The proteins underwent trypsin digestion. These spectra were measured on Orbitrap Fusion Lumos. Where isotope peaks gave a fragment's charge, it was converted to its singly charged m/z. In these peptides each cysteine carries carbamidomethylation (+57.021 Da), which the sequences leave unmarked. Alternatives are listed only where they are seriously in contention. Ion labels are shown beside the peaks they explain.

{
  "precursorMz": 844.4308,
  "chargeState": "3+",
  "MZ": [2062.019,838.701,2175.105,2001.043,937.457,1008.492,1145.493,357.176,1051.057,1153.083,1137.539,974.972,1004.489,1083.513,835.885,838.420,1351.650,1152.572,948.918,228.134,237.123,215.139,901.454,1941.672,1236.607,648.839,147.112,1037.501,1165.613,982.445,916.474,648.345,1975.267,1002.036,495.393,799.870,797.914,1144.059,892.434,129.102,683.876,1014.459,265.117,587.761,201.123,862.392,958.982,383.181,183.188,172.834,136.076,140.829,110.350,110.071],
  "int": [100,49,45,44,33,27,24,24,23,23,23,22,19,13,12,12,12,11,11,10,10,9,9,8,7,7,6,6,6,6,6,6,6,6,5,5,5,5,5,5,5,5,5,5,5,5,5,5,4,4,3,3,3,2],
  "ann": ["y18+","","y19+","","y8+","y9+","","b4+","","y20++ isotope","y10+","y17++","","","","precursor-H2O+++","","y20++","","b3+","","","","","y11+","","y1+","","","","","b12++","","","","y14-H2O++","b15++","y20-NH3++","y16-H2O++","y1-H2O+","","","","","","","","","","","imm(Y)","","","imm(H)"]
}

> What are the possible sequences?
GAVEIIFKGHQDVEAAQAEYVEK
How sure: confident
Also possible: none found